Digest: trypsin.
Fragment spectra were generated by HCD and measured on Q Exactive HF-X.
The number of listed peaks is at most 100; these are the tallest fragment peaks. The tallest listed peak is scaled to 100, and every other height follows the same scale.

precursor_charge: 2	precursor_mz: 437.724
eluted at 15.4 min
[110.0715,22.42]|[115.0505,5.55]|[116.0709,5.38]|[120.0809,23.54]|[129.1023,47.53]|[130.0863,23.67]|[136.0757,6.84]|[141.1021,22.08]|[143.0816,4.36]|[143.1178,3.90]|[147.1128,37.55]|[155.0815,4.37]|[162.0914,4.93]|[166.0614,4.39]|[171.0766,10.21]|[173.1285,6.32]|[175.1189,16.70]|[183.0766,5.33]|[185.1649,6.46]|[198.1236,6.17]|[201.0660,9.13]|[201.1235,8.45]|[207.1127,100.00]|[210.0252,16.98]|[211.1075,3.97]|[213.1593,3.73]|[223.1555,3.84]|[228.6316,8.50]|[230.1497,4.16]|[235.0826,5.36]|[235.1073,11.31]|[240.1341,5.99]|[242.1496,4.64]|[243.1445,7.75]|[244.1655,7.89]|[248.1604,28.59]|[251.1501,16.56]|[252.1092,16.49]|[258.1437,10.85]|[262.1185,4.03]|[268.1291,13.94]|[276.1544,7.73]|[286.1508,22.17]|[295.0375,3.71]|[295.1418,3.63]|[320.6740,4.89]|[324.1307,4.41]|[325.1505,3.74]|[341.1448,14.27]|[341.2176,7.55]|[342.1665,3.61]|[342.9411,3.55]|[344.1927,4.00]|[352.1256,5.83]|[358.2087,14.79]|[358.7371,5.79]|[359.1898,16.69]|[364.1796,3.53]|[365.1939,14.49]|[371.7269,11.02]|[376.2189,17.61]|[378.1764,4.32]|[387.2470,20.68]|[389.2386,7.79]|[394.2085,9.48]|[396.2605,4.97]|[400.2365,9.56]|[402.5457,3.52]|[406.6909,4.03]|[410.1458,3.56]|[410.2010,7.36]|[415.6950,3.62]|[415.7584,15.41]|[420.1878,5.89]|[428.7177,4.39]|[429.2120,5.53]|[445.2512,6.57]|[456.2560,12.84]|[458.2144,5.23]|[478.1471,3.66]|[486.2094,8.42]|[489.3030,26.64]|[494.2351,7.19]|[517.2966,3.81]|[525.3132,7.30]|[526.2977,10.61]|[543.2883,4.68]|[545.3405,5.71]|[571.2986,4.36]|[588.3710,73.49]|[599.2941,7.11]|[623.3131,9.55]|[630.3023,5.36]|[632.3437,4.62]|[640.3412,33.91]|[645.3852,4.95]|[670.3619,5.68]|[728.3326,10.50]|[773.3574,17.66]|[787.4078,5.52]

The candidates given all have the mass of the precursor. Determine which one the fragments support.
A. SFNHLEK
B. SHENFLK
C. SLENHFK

Chosen: A (SFNHLEK).

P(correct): 99%
Annotated peaks:
m/z 147.1128: y(1)
m/z 276.1544: y(2)
m/z 389.2386: y(3)
m/z 526.2977: y(4)
m/z 640.3412: y(5)
m/z 320.6740: y(5)^2
m/z 787.4078: y(6)
m/z 394.2085: y(6)^2
m/z 235.1073: b(2)
m/z 486.2094: b(4)
m/z 599.2941: b(5)
m/z 728.3326: b(6)
m/z 129.1023: y(1)-H2O
m/z 130.0863: y(1)-NH3
m/z 258.1437: y(2)-H2O
m/z 623.3131: y(5)-NH3
m/z 207.1127: a(2)
m/z 458.2144: a(4)
m/z 571.2986: a(5)
m/z 428.7177: precursor-H2O^2
m/z 429.2120: precursor-NH3^2
m/z 365.1939: internal-NHL
m/z 494.2351: internal-NHLE
m/z 110.0715: imm. H
m/z 120.0809: imm. F